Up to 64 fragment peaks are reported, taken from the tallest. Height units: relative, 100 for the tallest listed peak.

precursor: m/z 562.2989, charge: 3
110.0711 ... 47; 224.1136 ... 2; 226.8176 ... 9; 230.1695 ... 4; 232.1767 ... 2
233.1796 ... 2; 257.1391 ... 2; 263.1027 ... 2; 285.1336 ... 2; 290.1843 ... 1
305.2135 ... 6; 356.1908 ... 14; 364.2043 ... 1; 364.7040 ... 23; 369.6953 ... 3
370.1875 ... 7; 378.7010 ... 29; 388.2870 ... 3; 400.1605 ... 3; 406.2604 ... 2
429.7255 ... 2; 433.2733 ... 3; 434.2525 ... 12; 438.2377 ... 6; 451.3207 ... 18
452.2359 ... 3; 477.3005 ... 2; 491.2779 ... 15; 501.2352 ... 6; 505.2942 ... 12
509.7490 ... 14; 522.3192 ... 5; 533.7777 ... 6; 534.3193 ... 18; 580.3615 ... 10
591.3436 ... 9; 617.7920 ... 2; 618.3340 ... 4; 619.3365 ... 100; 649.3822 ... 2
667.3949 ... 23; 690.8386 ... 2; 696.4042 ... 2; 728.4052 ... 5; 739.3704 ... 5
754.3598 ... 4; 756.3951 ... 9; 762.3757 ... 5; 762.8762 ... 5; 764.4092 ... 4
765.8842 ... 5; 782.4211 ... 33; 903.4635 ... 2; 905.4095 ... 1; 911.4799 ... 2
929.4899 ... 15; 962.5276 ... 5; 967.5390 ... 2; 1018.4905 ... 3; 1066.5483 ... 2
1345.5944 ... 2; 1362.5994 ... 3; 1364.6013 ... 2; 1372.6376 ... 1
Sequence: (tmtpro)-EANHFDSEK(tmtpro)
Conf.: 0.99
PTMs: a TMTpro tag on the N-terminus and a TMTpro tag on K9
Precursor error: +2.1 ppm
Intensity explained: 72%
Bonds covered: 8 of 8
Organism: Bdellovibrio bacteriovorus
Measured neutral mass: 1683.875 Da
Ion assignments: 110.0711 -> H immonium | 257.1391 -> internal-HF-28 | 263.1027 -> internal-FD | 285.1336 -> internal-HF | 305.2135 -> intact tag | 369.6953 -> b4-18^2+ | 370.1875 -> b4-17^2+ | 378.7010 -> b4^2+ | 400.1605 -> internal-HFD | 406.2604 -> a1 | 434.2525 -> b1 | 451.3207 -> y1 | 452.2359 -> b5^2+ | 477.3005 -> a2 | 501.2352 -> b6-17^2+ | 505.2942 -> b2 | 509.7490 -> b6^2+ | 533.7777 -> y6^2+ | 580.3615 -> y2 | 591.3436 -> a3 | 617.7920 -> b8^2+ | 619.3365 -> b3 | 649.3822 -> y3-18 | 667.3949 -> y3 | 728.4052 -> a4 | 739.3704 -> b4-17 | 756.3951 -> b4 | 764.4092 -> y4-18 | 782.4211 -> y4 | 903.4635 -> b5 | 911.4799 -> y5-18 | 929.4899 -> y5 | 1018.4905 -> b6 | 1066.5483 -> y6

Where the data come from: Species of origin: Bdellovibrio bacteriovorus HD100. Recorded for this sample: strain: HD100 and K-12 MG1655; material: cell pellet; genotype: wild type; medium: Ca/HEPES buffer. The protease used was trypsin. The measurements were made on Orbitrap Fusion Lumos.